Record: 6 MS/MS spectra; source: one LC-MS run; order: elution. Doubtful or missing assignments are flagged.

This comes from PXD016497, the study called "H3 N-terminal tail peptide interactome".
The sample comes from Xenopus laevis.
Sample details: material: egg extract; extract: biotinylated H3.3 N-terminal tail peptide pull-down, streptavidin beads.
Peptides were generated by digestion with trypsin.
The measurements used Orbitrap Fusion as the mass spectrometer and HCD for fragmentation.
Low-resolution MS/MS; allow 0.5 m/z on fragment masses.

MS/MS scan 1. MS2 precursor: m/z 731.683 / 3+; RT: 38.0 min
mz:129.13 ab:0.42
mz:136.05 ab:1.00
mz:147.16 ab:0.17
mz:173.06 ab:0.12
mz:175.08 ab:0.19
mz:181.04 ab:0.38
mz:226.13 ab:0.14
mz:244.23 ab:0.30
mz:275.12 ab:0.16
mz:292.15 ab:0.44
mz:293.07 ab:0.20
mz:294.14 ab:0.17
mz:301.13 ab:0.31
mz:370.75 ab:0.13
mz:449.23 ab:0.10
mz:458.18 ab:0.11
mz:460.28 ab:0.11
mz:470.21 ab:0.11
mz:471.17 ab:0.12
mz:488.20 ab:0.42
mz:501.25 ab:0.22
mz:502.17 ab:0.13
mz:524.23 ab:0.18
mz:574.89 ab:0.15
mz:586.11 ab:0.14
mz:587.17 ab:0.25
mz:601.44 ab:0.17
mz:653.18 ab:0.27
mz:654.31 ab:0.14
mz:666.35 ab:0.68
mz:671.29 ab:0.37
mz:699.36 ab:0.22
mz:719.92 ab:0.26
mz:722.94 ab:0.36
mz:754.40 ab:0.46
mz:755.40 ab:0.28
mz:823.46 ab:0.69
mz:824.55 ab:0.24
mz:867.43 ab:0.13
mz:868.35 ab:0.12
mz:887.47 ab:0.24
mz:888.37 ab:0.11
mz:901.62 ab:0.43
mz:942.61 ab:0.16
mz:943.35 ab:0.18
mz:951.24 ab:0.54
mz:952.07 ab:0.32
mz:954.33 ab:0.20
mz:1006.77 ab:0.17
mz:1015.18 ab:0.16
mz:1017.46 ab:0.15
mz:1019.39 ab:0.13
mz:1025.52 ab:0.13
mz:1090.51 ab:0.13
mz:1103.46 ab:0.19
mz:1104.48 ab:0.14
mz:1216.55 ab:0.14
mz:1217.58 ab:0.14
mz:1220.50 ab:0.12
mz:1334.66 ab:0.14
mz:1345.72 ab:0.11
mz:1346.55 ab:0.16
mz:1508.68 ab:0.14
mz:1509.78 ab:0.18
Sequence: YQVGVHYELSEEEKYYR picked at isotope +1 (0.99)
Annotated peaks: 136.05 [imm Y], 175.08 [y1+], 275.12 [b2-NH3+], 292.15 [b2+], 501.25 [y3+], 601.44 [y14+++], 653.18 [b11++], 666.35 [b6-H2O+], 823.46 [y12++], 887.47 [y6+], 888.37 [y6+ iso1], 901.62 [y14++], 951.24 [y15++], 1015.18 [y16++], 1103.46 [y8+], 1104.48 [y8+ iso1], 1216.55 [y9+], 1345.72 [y10+], 1508.68 [y11+]

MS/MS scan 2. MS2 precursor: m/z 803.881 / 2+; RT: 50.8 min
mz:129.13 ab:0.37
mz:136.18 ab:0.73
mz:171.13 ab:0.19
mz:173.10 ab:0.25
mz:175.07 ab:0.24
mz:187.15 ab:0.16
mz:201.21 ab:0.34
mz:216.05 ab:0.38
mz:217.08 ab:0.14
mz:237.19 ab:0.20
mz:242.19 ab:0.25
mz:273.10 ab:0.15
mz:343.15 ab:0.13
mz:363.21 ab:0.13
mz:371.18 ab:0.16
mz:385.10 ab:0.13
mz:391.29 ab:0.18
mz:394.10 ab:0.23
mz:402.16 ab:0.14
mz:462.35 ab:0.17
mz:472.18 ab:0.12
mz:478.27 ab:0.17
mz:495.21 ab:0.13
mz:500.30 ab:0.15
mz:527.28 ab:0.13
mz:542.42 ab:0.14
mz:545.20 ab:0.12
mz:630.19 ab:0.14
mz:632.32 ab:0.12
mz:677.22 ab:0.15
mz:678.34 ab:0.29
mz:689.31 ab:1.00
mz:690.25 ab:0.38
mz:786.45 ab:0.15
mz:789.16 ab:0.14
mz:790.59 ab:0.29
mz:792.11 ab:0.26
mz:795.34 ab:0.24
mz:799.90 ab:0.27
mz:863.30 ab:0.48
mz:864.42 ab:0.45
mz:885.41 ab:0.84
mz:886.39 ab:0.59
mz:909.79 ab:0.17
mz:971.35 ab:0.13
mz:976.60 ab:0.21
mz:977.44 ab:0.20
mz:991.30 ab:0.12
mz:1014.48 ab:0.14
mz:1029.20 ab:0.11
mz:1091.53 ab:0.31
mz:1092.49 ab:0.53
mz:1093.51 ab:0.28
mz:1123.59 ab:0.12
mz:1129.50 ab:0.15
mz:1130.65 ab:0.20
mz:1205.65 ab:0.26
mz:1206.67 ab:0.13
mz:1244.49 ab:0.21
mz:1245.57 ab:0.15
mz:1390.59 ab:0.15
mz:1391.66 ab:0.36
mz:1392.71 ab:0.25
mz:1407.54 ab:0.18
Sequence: SQGEIDIADSQTWR picked at isotope +1 (0.98)
Protein match: tRNA wybutosine-synthesizing protein 2 homolog (trmt12.L, A0A1L8F6S2)
Annotated peaks: 175.07 [y1+], 216.05 [b2+], 273.10 [b3+], 343.15 [y2-H2O+], 385.10 [b4-NH3+], 402.16 [b4+], 462.35 [y3+], 630.19 [b6+], 677.22 [y5+], 792.11 [y6+], 863.30 [y7+], 976.60 [y8+], 1091.53 [y9+], 1390.59 [y12+]

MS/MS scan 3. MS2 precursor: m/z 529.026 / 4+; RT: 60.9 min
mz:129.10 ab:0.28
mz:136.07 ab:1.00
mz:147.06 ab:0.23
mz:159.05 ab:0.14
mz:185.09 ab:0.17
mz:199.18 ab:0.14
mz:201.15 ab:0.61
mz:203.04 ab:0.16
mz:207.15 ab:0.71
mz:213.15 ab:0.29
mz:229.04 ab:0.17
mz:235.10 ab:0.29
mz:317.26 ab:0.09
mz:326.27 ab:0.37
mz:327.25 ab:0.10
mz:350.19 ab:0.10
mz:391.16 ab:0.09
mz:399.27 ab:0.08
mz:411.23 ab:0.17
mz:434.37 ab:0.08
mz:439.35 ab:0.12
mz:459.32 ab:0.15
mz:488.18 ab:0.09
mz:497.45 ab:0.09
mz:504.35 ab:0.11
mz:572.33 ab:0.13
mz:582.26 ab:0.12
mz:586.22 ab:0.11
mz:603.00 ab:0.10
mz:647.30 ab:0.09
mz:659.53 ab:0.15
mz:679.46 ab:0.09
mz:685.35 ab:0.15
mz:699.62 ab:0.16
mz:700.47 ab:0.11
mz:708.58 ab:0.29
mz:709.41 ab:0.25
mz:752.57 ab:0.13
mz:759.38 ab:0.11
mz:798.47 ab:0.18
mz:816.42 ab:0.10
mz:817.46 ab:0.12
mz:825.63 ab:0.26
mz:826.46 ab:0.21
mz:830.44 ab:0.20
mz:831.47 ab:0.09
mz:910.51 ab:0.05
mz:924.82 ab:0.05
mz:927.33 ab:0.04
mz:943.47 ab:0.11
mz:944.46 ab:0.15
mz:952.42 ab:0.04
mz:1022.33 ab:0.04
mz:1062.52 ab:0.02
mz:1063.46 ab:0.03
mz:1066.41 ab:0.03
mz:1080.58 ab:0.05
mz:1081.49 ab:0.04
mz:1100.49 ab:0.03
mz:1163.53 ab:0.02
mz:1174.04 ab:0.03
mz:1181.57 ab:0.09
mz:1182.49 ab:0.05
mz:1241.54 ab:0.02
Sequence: AYDLFSPHTHSPLSIEGLK picked at isotope +1 (0.99)
Protein match: Polynucleotide 5'-hydroxyl-kinase NOL9 (nol9.L, A0A974CGE4)
Annotated peaks: 129.10 [y1-H2O+], 136.07 [imm Y], 147.06 [y1+], 207.15 [a2+], 235.10 [b2+], 317.26 [y3+], 350.19 [b3+], 699.62 [y13-H2O++], 708.58 [y13++], 759.38 [y7+], 825.63 [y15++], 927.33 [b17++], 943.47 [y9+], 1062.52 [y10-H2O+], 1080.58 [y10+], 1081.49 [y10+ iso1], 1163.53 [y11-H2O+], 1181.57 [y11+], 1182.49 [y11+ iso1]

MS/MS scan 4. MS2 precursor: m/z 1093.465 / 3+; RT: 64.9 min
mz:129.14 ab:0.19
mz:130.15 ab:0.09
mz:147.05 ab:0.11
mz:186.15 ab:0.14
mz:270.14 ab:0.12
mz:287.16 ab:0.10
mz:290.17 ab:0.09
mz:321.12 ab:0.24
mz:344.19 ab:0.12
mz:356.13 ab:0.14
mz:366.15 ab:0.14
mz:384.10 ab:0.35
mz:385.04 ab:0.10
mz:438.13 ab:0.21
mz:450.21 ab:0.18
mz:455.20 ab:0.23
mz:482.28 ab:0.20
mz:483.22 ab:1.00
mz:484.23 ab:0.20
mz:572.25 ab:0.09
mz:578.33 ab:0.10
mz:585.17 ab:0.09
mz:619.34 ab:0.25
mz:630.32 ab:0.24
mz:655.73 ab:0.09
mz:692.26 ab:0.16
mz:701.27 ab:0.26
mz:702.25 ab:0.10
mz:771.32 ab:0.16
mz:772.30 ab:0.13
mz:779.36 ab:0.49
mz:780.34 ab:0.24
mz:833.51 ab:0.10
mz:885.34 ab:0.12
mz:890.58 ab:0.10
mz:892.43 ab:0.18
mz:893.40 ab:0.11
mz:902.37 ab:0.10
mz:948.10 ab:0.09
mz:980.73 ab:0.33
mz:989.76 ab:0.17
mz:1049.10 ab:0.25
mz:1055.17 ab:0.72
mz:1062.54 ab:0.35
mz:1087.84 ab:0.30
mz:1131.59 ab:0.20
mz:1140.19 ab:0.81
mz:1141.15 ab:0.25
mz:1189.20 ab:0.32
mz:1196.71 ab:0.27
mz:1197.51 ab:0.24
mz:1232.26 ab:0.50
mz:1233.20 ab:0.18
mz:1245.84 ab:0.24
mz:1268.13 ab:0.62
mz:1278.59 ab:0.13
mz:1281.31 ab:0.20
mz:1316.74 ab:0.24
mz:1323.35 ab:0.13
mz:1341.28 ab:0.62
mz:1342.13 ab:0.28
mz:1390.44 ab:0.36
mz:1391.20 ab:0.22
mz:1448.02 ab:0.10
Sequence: QGTNVFAALGEDQS(ph)DEEEEEQISNKESSK (0.80)
Annotated peaks: 129.14 [y1-H2O+], 147.05 [y1+], 186.15 [b2+], 270.14 [b3-NH3+], 287.16 [b3+], 321.12 [y3+], 384.10 [b4-NH3+], 385.04 [b4-NH3+ iso1], 450.21 [y4+], 482.28 [b5-H2O+], 483.22 [b5-NH3+], 484.23 [b5-NH3+ iso1], 578.33 [y5+], 619.34 [a6+], 630.32 [b6-NH3+], 692.26 [y6+], 701.27 [b7-NH3+ or b14-H3PO4++], 771.32 [b8-H2O+], 779.36 [y7+], 780.34 [y7+ iso1], 833.51 [y14++], 892.43 [y8+], 893.40 [y8+ iso1], 902.37 [b9+], 1087.84 [precursor-H2O+++], 1131.59 [y10-H2O+], 1140.19 [y20-H3PO4++], 1189.20 [y20++], 1196.71 [y21-H3PO4++], 1232.26 [y22-H3PO4++], 1245.84 [y21++], 1278.59 [y11+], 1281.31 [y22++], 1316.74 [y23++], 1341.28 [y24-H3PO4++], 1390.44 [y24++]

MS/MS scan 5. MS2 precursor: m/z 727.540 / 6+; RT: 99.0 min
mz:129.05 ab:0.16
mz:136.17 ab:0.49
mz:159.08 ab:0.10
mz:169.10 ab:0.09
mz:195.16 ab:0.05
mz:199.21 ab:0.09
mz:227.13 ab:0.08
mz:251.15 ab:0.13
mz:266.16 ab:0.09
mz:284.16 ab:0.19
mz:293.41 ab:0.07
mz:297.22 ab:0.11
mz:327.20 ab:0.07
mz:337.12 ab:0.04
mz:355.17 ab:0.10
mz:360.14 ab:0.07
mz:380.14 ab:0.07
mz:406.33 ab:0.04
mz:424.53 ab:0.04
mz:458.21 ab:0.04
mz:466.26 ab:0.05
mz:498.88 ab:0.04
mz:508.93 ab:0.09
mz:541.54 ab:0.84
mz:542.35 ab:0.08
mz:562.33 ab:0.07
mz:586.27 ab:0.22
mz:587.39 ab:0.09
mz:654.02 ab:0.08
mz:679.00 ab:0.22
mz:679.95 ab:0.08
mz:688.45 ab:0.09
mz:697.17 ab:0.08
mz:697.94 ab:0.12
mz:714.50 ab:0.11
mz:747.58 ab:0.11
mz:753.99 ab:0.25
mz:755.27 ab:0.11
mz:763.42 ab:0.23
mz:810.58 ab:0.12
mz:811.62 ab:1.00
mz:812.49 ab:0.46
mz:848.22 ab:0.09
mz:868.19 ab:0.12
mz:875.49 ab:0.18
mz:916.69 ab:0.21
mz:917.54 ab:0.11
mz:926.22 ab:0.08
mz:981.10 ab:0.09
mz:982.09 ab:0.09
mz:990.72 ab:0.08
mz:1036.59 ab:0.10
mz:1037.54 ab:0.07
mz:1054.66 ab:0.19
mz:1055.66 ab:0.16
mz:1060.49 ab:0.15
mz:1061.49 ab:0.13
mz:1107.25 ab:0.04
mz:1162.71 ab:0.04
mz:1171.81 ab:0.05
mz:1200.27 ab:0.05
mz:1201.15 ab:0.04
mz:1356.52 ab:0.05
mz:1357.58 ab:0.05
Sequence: LHEDFIWLHDSLIETEEYAGLIIPPAPAKPDFDGPREK picked at isotope +1 (0.90)
Protein match: Sorting nexin (snx5.S, A0A1L8G1U3)
Annotated peaks: 129.05 [y1-H2O+], 136.17 [imm Y], 159.08 [imm W], 251.15 [b2+], 380.14 [b3+], 586.27 [y5+], 587.39 [y5+ iso1], 654.02 [b10++], 679.00 [y12++], 697.17 [y20+++ or b11++], 714.50 [y13++], 753.99 [b12++], 755.27 [b6+], 810.58 [b13++], 811.62 [y15++], 868.19 [y16++], 981.10 [y18++ or b16-H2O++], 1054.66 [b17++ or b8+], 1060.49 [y9+], 1162.71 [b19-H2O++], 1171.81 [b19++], 1200.27 [b20++]

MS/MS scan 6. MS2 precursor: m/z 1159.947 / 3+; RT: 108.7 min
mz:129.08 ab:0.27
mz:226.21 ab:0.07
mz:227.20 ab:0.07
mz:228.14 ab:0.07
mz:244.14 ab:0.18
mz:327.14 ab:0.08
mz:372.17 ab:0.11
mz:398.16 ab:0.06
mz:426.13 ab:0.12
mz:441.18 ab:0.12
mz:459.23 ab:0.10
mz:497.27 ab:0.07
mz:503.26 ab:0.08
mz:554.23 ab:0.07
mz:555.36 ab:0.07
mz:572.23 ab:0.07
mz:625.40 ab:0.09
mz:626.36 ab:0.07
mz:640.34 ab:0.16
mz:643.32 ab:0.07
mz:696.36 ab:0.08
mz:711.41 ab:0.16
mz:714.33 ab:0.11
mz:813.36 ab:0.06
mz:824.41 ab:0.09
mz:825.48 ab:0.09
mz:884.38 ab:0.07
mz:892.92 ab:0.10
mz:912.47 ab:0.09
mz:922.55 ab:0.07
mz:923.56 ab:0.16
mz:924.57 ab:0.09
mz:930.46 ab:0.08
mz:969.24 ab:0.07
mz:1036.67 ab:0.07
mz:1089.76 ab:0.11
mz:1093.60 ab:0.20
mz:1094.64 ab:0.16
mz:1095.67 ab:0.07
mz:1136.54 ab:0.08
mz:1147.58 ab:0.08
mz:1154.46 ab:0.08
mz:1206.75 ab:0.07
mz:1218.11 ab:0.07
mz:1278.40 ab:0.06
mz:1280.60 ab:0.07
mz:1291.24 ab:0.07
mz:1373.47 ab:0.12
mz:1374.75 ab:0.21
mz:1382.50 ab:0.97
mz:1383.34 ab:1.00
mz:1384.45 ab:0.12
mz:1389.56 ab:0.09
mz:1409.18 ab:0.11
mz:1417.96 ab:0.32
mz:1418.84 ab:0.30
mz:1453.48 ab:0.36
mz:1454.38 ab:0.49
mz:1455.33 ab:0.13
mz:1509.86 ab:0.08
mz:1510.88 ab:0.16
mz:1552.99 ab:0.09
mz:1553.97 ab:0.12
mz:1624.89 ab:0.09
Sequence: SGVQSIAAPSGSAADKVVIDACNELGIVLAHTNLR picked at isotope +1 (0.98)
Annotated peaks: 226.21 [b3-H2O+], 244.14 [b3+], 372.17 [b4+], 441.18 [b5-H2O+], 459.23 [b5+], 503.26 [y4+], 554.23 [b6-H2O+], 572.23 [b6+], 625.40 [b7-H2O+], 640.34 [y5+], 643.32 [b7+], 696.36 [b8-H2O+], 711.41 [y6+], 714.33 [b8+], 813.36 [b18++], 824.41 [y7+], 923.56 [y8+], 924.57 [y8+ iso1], 969.24 [y29+++], 1036.67 [y9+], 1089.76 [y20++], 1093.60 [y10+], 1094.64 [y10+ iso1], 1136.54 [b24++], 1147.58 [y21++], 1206.75 [y11+], 1218.11 [y23++], 1374.75 [b29-H2O++], 1382.50 [y27++], 1383.34 [b29++], 1409.18 [y28-NH3++ or y28-H2O++], 1417.96 [y28++], 1453.48 [y29++], 1509.86 [y30++], 1552.99 [y14+ or y31++]